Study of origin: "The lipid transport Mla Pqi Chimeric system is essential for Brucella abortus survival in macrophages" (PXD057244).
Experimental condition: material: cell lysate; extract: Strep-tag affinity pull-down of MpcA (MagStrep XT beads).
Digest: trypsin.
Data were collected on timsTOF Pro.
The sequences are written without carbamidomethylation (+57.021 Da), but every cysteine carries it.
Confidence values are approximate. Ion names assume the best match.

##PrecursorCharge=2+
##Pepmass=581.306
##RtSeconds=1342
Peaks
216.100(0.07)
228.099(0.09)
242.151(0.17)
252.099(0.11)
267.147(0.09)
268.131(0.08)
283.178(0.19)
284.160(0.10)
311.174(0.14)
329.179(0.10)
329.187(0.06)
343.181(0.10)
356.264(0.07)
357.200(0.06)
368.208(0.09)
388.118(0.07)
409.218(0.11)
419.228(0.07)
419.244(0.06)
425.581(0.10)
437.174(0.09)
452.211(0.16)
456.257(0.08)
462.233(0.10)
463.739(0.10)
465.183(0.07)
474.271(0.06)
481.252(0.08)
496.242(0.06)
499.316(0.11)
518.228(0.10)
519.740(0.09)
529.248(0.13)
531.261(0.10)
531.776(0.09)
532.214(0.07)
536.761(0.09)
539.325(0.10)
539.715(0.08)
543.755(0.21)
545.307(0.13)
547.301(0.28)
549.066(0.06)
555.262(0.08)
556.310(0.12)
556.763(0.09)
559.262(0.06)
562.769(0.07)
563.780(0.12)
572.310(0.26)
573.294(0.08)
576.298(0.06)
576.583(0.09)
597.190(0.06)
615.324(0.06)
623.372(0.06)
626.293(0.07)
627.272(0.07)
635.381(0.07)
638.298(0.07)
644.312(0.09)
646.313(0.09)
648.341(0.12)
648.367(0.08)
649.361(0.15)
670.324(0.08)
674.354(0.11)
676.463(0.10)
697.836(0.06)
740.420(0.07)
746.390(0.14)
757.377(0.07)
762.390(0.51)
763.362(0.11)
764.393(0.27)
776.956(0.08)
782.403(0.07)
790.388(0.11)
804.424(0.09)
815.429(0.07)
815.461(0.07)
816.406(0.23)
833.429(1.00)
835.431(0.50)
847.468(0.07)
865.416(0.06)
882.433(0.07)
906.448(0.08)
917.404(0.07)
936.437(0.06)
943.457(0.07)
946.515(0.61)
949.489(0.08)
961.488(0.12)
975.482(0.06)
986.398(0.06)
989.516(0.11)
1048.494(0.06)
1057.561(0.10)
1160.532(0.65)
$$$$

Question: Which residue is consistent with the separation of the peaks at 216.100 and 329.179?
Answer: Gap 113.079: leucine or isoleucine (L/I), residue mass 113.084.

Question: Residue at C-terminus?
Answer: That is arginine (R).

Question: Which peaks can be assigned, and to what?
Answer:
| m/z | ion |
|---|---|
| 419.244 | y3 +IMR |
| 547.301 | y4 +Q |
| 648.341 | y5 +T |
| 762.390 | y6 +N |
| 833.429 | y7 +A |
| 946.515 | y8 +I |
| 216.100 | b2 +NT |
| 329.179 | b3 +I |
| 815.429 | y7-18 |
| 816.406 | y7-17 |
| 311.174 | b3-18 |

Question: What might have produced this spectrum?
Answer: NTIANTQIMR
ID confidence: almost certain

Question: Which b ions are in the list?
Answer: b2 and b3.